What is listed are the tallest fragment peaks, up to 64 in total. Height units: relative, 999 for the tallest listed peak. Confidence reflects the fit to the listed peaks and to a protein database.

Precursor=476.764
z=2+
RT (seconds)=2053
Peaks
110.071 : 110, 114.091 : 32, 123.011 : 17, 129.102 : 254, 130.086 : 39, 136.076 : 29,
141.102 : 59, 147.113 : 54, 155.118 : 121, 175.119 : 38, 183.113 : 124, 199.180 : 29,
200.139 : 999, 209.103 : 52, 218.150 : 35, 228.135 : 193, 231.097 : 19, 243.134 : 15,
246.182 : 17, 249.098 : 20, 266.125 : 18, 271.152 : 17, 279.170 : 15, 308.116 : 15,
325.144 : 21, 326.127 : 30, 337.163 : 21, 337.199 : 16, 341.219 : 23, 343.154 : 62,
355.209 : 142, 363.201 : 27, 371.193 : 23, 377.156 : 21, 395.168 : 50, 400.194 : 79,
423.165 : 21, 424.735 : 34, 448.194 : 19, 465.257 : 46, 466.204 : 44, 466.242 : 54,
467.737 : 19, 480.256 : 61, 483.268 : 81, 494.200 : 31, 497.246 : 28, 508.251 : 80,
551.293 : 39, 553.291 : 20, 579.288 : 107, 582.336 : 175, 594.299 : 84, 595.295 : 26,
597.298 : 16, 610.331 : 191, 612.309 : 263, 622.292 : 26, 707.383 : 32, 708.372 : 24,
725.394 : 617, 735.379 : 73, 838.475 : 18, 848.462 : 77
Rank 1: NIIEQHAK (high, 99%)
Matched intensity: 68%; Residues whose order the peaks leave open: none
What each peak is:
110.07: imm H
129.10: y1-H2O
130.09: y1-NH3
147.11: y1
200.14: a2
209.10: int. HA
218.15: y2
228.14: b2
243.13: int. IE
266.13: int. QH
337.16: int. QHA
337.20: y3-H2O
341.22: b3
355.21: y3
363.20: y6 2+
371.19: int. IEQ
377.16: int. EQH-H2O
395.17: int. EQH
465.26: y4-H2O
466.20: int. EQHA
466.24: y4-NH3
483.27: y4
508.25: int. IEQH
594.30: y5-H2O
612.31: y5
707.38: y6-H2O
708.37: y6-NH3
725.39: y6
735.38: b6
838.48: y7

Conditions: For digestion, trypsin was used. These are HCD spectra acquired on Orbitrap Exploris 480.